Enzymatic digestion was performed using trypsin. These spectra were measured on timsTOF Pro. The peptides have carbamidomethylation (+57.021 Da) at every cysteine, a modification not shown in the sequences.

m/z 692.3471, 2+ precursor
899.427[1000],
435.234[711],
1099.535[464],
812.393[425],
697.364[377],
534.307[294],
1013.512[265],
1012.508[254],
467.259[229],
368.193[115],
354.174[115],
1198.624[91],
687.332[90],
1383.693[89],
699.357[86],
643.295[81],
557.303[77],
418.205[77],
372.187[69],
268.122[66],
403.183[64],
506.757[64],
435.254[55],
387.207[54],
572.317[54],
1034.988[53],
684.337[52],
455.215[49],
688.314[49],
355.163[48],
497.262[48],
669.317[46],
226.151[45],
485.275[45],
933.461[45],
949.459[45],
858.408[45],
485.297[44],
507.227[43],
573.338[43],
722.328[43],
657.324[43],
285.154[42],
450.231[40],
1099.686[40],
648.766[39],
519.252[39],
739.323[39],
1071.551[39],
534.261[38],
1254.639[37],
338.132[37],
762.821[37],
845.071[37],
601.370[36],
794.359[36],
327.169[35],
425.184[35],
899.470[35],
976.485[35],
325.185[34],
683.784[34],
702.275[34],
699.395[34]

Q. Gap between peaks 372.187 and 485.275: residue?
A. The observed gap, 113.088, agrees with the residue mass of leucine or isoleucine (L/I), 113.084.

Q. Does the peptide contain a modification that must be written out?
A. No modification to report.

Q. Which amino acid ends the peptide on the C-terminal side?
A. Arginine, i.e. R.

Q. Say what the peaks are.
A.
y3 +PYR	435.234
y4 +V	534.307
y5 +Y	697.364
y6 +D	812.393
y7 +S	899.427
y8 +L	1012.508
y8^2	506.757
y9 +S	1099.535
y10 +V	1198.624
b3 +ANV	285.154
b4 +S	372.187
b5 +L	485.275
b7 +SD	687.332
b9 +YV	949.459
y3-NH3	418.205
b4-H2O	354.174
b4-NH3	355.163
b5-H2O	467.259
b7-H2O	669.317
precursor	1383.693
internal SLSD	403.183
y8 M+1	1013.512

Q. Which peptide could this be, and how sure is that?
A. ANVSLSDYVPYR, 0.99

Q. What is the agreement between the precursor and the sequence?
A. A theoretical m/z of 692.3488 puts the error at -2.4 ppm.

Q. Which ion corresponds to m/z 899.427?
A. The ion observed at m/z 899.427 is y7. It represents the last 7 residues (SDYVPYR), charge 1+.

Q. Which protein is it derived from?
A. MarR-family transcriptional regulator (CCNA_02270, A0A0H3C9E7), residues 18 to 29.

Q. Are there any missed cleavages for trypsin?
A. It has none.